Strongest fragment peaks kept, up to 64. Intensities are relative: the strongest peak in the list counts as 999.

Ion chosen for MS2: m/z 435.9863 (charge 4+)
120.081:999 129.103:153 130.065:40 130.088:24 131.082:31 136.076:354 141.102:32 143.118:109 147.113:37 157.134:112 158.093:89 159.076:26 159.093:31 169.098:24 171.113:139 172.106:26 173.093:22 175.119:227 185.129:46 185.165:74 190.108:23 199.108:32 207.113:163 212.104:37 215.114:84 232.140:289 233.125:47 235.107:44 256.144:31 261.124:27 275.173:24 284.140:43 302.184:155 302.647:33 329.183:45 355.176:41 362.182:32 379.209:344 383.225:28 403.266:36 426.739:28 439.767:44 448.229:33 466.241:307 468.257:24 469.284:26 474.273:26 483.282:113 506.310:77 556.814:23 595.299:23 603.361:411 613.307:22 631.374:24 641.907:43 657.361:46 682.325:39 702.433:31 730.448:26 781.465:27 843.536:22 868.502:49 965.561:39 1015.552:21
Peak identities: 175.119: y(1) +R | 232.140: y(2) +G | 379.209: y(3) +F | 190.108: y(3)²⁺ | 466.241: y(4) +S | 613.307: y(5) +F | 261.124: b(2) +YP | 158.093: y(1)-NH3 | 215.114: y(2)-NH3 | 362.182: y(3)-NH3 | 448.229: y(4)-H2O | 595.299: y(5)-H2O | 682.325: y(6)-H2O | 233.125: a(2) | 157.134: int. AL-CO | 185.129: int. AL | 207.113: int. SF-CO | 235.107: int. SF | 256.144: int. PW-CO | 284.140: int. PW | 355.176: int. PWA | 468.257: int. PWAL | 120.081: Imm-F | 136.076: Imm-Y | 159.093: Imm-W
Rank 1: YPGKKPWALSFSFGR
P(correct): 90%
PTMs: none
Formula: C85H121N21O19
Calculated mass: 1739.9148 Da
Precursor error: +0.8 ppm
Cleavages seen: 6 of 14
Precursor neutral mass: 1739.916 Da
Residues the ladder does not order: Y1-P2, G3-S10

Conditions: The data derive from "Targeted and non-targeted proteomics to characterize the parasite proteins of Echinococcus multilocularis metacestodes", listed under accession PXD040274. The sample was sourced from Echinococcus multilocularis. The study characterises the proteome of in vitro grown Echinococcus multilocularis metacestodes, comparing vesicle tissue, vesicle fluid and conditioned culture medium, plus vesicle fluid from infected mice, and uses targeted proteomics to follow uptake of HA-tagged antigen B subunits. Sample conditions: material: metacestode vesicle tissue; method: nanoLC C18, Q Exactive, data-dependent label-free. The peptides come from proteins digested with trypsin. Fragmented using HCD.